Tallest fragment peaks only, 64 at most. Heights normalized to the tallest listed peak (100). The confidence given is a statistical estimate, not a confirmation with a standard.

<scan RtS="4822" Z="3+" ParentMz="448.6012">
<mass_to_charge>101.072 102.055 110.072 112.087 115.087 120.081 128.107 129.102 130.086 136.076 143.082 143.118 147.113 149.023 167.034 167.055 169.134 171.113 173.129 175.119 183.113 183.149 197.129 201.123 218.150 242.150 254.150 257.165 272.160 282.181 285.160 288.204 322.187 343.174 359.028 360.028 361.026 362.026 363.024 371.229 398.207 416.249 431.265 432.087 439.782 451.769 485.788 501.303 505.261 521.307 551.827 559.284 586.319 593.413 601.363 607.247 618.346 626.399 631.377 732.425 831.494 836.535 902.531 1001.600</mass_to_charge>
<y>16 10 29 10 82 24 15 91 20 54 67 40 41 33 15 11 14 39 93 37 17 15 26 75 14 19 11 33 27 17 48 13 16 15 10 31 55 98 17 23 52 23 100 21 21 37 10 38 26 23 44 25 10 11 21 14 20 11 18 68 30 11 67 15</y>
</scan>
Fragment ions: 147.113 y1 +K, 218.150 y2 +A, 631.377 y6, 732.425 y7 +T, 831.494 y8 +V, 416.249 y8^2+, 902.531 y9 +A, 451.769 y9^2+, 1001.600 y10 +V, 501.303 y10^2+, 551.827 y11^2+ +T, 601.363 y12^2+ +V, 143.082 b2 +AA, 242.150 b3 +V, 129.102 y1-H2O, 130.086 y1-NH3, 201.123 y2-NH3, 115.087 a2, 254.150 int AVT-H2O, 272.160 int AVT, 371.229 int AVTV
Sequence: AAVTVAVTGDKIAK, 99%
Precursor mass error: -0.2 ppm
Species: Drosophila melanogaster
Measured neutral mass: 1342.782 Da
Order taken from the database: G9-I12

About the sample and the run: The analysed material came from Drosophila melanogaster. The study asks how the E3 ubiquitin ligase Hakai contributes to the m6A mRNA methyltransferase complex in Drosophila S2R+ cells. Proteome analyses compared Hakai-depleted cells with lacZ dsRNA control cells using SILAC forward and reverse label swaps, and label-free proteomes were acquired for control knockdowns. Experimental condition: strain: S2R+; material: cells; genotype: control knockdown (lacZ dsRNA). For digestion, trypsin was used. Fragment spectra were generated by HCD and measured on Q Exactive Plus.